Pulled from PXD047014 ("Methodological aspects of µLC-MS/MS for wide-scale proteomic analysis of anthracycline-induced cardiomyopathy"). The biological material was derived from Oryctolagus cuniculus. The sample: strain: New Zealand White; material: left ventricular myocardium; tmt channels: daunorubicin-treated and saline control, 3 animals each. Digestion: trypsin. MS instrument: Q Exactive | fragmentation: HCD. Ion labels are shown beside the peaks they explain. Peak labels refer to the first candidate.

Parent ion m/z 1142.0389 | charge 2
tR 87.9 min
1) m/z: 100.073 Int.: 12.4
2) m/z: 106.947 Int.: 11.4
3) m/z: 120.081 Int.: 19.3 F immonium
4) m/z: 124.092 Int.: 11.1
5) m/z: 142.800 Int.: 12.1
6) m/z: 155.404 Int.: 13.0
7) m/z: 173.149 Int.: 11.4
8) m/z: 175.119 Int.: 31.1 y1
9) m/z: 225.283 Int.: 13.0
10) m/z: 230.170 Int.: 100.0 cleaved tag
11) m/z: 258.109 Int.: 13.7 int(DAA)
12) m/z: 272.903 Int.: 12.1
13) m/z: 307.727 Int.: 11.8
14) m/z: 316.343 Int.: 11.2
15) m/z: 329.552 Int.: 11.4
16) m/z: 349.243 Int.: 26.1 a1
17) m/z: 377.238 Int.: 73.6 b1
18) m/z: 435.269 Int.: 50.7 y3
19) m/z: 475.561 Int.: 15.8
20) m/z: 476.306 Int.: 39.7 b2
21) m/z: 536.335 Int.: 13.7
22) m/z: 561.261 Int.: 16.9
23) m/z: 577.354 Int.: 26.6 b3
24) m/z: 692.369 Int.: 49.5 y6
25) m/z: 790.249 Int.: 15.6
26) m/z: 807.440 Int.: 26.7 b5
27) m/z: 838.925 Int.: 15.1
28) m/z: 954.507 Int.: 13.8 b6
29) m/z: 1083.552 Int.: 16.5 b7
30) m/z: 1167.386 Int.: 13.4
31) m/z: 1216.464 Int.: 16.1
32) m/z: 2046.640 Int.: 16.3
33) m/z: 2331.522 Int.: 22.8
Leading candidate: (+229.16)-FVTTEFEPC(+45.99)FDAADFIR, 0.99
Modified residues: a TMT 6/10/11-plex tag on the N-terminus and methylthio (MMTS) blocking on C9 | Bond coverage: 9 of 16 | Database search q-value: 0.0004 | Source protein: Glycine amidinotransferase (GATM, A0A5F9C8G3) | Position in protein: 238-254 | Order not fixed by the main ion series: T4-E5, P8-D11, A12-D14, F15-I16